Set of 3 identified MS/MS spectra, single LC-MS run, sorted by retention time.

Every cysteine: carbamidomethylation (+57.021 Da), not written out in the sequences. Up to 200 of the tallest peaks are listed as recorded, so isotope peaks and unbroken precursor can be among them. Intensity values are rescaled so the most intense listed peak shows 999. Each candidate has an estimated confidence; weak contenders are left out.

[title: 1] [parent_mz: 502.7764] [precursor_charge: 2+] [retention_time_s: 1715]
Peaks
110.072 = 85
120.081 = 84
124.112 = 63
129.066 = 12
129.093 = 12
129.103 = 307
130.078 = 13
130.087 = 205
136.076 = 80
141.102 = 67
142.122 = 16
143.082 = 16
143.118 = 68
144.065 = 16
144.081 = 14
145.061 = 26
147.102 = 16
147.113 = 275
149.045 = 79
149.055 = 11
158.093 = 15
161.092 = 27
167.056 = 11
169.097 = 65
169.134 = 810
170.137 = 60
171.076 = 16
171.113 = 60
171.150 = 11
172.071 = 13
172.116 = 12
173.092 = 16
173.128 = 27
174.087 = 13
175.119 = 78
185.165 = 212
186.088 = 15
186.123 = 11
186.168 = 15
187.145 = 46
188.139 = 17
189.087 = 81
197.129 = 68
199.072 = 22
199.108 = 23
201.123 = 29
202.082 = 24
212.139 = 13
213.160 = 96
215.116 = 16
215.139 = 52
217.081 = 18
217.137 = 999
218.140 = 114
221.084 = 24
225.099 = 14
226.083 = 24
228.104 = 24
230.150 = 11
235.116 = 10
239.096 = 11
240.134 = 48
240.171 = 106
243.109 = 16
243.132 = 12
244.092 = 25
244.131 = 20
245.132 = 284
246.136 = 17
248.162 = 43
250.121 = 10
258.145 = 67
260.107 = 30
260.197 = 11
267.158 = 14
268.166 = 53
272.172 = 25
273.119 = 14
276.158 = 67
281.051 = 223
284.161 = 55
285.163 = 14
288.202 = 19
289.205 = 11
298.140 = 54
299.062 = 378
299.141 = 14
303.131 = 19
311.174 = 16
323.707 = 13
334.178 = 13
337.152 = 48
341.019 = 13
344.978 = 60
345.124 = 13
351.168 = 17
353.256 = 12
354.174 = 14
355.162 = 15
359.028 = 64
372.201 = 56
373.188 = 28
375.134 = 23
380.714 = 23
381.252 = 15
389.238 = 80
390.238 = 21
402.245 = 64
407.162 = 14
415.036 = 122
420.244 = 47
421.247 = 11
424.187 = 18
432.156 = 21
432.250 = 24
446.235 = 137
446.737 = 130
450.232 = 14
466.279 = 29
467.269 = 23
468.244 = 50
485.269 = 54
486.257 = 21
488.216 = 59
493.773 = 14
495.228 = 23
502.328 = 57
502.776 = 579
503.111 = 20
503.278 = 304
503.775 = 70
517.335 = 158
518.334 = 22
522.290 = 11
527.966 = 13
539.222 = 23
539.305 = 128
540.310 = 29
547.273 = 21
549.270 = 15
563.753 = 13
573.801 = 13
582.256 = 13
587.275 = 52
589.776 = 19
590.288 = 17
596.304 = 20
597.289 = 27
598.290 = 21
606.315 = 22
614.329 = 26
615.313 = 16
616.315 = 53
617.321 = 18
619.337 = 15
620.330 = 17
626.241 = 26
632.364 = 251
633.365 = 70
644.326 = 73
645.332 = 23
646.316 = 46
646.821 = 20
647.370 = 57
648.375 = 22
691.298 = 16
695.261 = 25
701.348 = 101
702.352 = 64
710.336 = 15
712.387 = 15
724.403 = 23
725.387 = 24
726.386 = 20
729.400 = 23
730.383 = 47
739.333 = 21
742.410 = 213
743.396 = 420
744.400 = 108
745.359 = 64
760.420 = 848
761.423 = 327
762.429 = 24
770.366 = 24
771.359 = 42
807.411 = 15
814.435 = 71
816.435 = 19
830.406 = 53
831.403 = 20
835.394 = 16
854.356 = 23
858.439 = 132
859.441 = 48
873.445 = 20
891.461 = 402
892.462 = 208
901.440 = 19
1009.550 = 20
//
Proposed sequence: IMQDKLEK
Posterior probability: 99%
Could also be: -
Elemental formula: C43H77N11O14S
Bonds covered: 7 of 7
Order not shown by the fragments: none
Ion assignments:
- 147.113: y1
- 276.158: y2
- 389.238: y3
- 517.335: y4
- 632.364: y5
- 760.420: y6
- 380.714: y6²⁺
- 891.461: y7
- 446.235: y7²⁺
- 245.132: b2
- 373.188: b3
- 488.216: b4
- 616.315: b5
- 729.400: b6
- 858.439: b7
- 129.103: y1-H2O
- 130.087: y1-NH3
- 258.145: y2-H2O
- 742.410: y6-H2O
- 743.396: y6-NH3
- 372.201: y6-NH3²⁺
- 873.445: y7-H2O
- 217.137: a2
- 493.773: p-H2O²⁺
- 502.776: p²⁺
- 215.139: int(LE-CO)
- 243.132: int(LE)
- 244.092: int(QD)
- 244.131: int(DK)
- 260.107: int(MQ)
- 375.134: int(MQD)
- 485.269: int(QDKL)
- 486.257: int(DKLE)
- 218.140: a2 M+1
- 246.136: b2 M+1
- 390.238: y3 M+1
- 446.737: y7²⁺ M+1
- 503.278: p²⁺ M+1
- 503.775: p²⁺ M+2
- 518.334: y4 M+1
- 617.321: b5 M+1
- 633.365: y5 M+1
- 744.400: y6-NH3 M+1
- 761.423: y6 M+1
- 762.429: y6 M+2
- 859.441: b7 M+1
- 892.462: y7 M+1

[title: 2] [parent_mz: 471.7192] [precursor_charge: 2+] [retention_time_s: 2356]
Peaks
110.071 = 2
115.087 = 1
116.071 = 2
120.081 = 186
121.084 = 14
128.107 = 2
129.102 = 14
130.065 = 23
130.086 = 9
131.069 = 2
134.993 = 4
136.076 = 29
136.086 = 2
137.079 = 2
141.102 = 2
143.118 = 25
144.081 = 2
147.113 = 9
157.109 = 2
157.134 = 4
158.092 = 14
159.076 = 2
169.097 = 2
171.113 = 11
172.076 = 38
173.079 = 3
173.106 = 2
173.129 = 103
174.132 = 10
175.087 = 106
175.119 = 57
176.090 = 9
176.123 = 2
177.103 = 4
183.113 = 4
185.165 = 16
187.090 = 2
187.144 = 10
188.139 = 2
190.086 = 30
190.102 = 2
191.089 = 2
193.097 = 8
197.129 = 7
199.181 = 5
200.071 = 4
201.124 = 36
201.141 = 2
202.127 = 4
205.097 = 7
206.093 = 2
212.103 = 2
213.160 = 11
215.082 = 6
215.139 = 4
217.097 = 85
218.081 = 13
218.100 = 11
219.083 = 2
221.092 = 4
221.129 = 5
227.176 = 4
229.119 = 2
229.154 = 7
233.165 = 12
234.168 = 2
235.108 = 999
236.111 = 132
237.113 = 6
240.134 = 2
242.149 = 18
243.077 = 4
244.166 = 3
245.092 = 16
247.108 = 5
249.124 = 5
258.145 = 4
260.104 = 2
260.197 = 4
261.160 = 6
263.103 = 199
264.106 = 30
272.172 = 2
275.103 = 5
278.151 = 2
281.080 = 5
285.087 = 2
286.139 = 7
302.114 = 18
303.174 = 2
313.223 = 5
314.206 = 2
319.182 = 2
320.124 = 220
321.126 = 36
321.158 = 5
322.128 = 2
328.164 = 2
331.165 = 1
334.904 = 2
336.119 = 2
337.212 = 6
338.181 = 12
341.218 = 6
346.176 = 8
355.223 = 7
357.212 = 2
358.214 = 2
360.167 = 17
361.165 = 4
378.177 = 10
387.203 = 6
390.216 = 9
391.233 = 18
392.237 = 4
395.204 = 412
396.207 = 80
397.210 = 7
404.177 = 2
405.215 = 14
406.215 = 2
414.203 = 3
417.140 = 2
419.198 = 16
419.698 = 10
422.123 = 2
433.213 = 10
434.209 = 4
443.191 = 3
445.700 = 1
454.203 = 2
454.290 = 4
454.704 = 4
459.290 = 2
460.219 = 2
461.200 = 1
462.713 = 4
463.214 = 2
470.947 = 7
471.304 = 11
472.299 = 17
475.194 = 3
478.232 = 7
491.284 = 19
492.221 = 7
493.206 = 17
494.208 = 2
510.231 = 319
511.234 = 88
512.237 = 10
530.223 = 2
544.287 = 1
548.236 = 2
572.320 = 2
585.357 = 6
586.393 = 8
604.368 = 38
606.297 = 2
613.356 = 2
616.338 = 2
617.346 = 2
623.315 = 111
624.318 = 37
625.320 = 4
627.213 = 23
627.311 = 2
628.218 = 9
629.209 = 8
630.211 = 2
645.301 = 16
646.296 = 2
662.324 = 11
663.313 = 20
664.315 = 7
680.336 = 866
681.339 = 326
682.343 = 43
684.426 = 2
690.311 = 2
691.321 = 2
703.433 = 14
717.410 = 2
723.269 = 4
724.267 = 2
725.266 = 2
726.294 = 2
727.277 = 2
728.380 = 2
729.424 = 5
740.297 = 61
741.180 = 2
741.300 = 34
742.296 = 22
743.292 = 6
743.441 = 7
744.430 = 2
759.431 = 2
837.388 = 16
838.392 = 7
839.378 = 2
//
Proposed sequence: DFGLDGYR
Posterior probability: 99%
Could also be: -
Elemental formula: C42H59N11O14
Bonds covered: 7 of 7
Order not shown by the fragments: none
Ion assignments:
- 175.119: y1
- 338.181: y2
- 395.204: y3
- 510.231: y4
- 623.315: y5
- 680.336: y6
- 414.203: y7²⁺
- 263.103: b2
- 320.124: b3
- 433.213: b4
- 548.236: b5
- 157.109: y1-H2O
- 158.092: y1-NH3
- 321.158: y2-NH3
- 378.177: y3-NH3
- 492.221: y4-H2O
- 493.206: y4-NH3
- 247.108: y4-NH3²⁺
- 662.324: y6-H2O
- 663.313: y6-NH3
- 245.092: b2-H2O
- 302.114: b3-H2O
- 530.223: b5-H2O
- 235.108: a2
- 405.215: a4
- 462.713: p-H2O²⁺
- 143.118: int(GL-CO)
- 171.113: int(GL)
- 177.103: int(FG-CO)
- 193.097: int(GY-CO)
- 201.124: int(LD-CO)
- 205.097: int(FG)
- 221.092: int(GY)
- 229.119: int(LD)
- 286.139: int(GLD)
- 336.119: int(DGY)
- 120.081: Imm-F
- 136.076: Imm-Y
- 121.084: Imm-F M+1
- 137.079: Imm-Y M+1
- 176.123: y1 M+1
- 202.127: int(LD-CO) M+1
- 236.111: a2 M+1
- 237.113: a2 M+2
- 264.106: b2 M+1
- 321.126: b3 M+1
- 322.128: b3 M+2
- 396.207: y3 M+1
- 397.210: y3 M+2
- 406.215: a4 M+1
- 463.214: p-H2O²⁺ M+1
- 494.208: y4-NH3 M+1
- 511.234: y4 M+1
- 512.237: y4 M+2
- 624.318: y5 M+1
- 625.320: y5 M+2
- 664.315: y6-NH3 M+1
- 681.339: y6 M+1
- 682.343: y6 M+2

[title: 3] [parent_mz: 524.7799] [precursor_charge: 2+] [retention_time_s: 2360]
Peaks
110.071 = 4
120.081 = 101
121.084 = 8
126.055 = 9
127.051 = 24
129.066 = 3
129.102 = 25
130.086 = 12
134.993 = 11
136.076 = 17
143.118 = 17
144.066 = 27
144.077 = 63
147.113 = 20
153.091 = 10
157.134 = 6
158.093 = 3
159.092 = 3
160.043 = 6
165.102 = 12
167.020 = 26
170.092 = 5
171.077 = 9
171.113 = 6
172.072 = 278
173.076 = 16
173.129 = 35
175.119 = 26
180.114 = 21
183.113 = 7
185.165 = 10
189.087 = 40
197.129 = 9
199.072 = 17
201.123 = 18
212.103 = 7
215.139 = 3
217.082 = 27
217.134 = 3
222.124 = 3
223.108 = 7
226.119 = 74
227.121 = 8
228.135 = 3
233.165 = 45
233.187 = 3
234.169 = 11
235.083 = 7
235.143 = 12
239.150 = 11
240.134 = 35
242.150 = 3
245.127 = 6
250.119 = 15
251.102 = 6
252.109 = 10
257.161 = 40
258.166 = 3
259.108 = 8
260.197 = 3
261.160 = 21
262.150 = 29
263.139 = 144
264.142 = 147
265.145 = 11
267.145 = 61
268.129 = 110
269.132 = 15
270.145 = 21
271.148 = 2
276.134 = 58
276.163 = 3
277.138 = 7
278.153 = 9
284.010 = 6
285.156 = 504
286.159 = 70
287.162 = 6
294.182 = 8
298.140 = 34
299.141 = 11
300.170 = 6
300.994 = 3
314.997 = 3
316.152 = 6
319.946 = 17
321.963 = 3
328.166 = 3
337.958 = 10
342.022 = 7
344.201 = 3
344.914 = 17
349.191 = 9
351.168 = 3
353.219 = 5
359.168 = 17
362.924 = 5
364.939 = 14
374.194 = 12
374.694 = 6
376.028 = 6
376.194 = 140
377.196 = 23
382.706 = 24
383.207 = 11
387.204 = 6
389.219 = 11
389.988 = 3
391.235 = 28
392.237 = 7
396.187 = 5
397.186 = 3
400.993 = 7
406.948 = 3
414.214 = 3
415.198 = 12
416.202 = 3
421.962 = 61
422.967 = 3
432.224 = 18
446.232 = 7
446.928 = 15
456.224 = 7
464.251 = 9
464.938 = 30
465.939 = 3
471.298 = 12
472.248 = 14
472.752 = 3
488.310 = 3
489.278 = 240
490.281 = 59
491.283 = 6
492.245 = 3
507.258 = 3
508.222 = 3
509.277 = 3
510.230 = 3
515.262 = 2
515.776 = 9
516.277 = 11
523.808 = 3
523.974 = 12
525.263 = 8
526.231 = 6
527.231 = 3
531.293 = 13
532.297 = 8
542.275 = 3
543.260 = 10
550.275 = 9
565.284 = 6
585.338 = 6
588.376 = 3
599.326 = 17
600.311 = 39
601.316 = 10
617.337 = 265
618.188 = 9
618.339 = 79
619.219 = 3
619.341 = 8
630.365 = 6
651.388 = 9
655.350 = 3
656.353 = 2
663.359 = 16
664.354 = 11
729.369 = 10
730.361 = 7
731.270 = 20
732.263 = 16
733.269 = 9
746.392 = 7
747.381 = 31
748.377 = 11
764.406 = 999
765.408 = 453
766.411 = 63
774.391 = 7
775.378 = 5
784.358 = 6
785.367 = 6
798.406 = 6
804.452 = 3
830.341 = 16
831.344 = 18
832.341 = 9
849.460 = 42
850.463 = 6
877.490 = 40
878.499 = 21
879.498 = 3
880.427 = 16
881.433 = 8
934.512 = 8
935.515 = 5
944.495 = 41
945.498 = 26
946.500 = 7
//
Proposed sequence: NGIFQINSR
Posterior probability: 99%
Could also be: -
Elemental formula: C45H73N15O14
Bonds covered: 8 of 8
Order not shown by the fragments: none
Ion assignments:
- 175.119: y1
- 262.150: y2
- 376.194: y3
- 489.278: y4
- 617.337: y5
- 764.406: y6
- 382.706: y6²⁺
- 877.490: y7
- 934.512: y8
- 172.072: b2
- 285.156: b3
- 432.224: b4
- 158.093: y1-NH3
- 245.127: y2-NH3
- 359.168: y3-NH3
- 472.248: y4-NH3
- 599.326: y5-H2O
- 600.311: y5-NH3
- 300.170: y5-H2O²⁺
- 746.392: y6-H2O
- 747.381: y6-NH3
- 374.194: y6-NH3²⁺
- 267.145: b3-H2O
- 268.129: b3-NH3
- 414.214: b4-H2O
- 415.198: b4-NH3
- 542.275: b5-H2O
- 543.260: b5-NH3
- 655.350: b6-H2O
- 144.077: a2
- 257.161: a3
- 515.776: p-H2O²⁺
- 143.118: int(GI-CO)
- 171.113: int(GI)
- 228.135: int(IN)
- 233.165: int(IF-CO)
- 242.150: int(QI)
- 261.160: int(IF)
- 276.134: int(FQ)
- 389.219: int(IFQ)
- 120.081: Imm-F
- 121.084: Imm-F M+1
- 173.076: b2 M+1
- 234.169: int(IF-CO) M+1
- 258.166: a3 M+1
- 269.132: b3-NH3 M+1
- 277.138: int(FQ) M+1
- 286.159: b3 M+1
- 287.162: b3 M+2
- 374.694: y6-NH3²⁺ M+1
- 377.196: y3 M+1
- 383.207: y6²⁺ M+1
- 416.202: b4-NH3 M+1
- 490.281: y4 M+1
- 491.283: y4 M+2
- 516.277: p-H2O²⁺ M+1
- 601.316: y5-NH3 M+1
- 618.339: y5 M+1
- 619.341: y5 M+2
- 765.408: y6 M+1
- 766.411: y6 M+2
- 878.499: y7 M+1
- 879.498: y7 M+2
- 935.515: y8 M+1

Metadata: The material is from Homo sapiens. MS2 fragmentation method: HCD.